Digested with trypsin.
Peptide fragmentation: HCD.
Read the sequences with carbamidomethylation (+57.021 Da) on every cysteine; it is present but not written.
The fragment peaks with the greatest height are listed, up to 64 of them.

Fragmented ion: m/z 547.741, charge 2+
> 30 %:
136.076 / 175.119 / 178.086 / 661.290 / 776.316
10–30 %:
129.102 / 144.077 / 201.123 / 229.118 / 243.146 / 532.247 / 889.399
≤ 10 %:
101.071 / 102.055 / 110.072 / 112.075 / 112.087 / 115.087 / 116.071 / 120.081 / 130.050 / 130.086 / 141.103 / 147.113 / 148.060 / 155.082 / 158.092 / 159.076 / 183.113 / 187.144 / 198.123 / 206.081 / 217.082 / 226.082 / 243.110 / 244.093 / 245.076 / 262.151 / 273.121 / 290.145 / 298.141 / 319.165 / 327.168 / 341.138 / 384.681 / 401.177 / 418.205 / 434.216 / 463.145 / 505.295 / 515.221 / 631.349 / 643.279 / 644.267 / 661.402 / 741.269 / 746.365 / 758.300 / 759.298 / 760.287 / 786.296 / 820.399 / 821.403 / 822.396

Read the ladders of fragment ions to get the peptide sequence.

The precursor has m/z 547.741 and charge 2+, which gives a neutral mass of 1093.467 Da.

For the y series, read from the C-terminus and start from water plus a proton (19.018):
y1 175.119: +156.101 = R
y2 290.145: +115.026 = D
y3 418.205: +128.060 = Q
y4 532.247: +114.042 = N
y5 661.290: +129.043 = E
y6 776.316: +115.026 = D
y7 889.399: +113.083 = L/I
Going from the last y ion to the whole peptide (MH+): 205.08 = Y with the terminal +42.01

b series (read from the N-terminus; start 1.007, a proton):
b1 206.081: +205.074 = Y with the terminal +42.01
b2 319.165: +113.084 = L/I

The sequence assigned to this spectrum is (+42.01)-YIDENQDR, and its computed mass is 1093.468 Da. The masses do not tell L from I, so that choice is not read from the ladders.

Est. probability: 99%
Assigned peaks: {"y6": 776.32, "imm. Y": 136.08, "y1": 175.12, "a1": 178.09, "y5": 661.29, "y4": 532.25, "y7": 889.40, "int. ID": 229.12, "int. ID-CO": 201.12, "b1": 206.08, "y2": 290.15, "imm. E": 102.06, "y5-H2O": 643.28, "y1-NH3": 158.09, "y4-NH3": 515.22, "int. DE": 245.08, "y6-H2O": 758.30, "y3": 418.21, "y5-NH3": 644.27, "int. DE-CO": 217.08, "b2": 319.17, "int. EN-H2O": 226.08, "int. NQ": 243.11, "imm. Q": 101.07, "y3-NH3": 401.18, "imm. R-NH3": 112.09, "y2-NH3": 273.12, "int. EN": 244.09}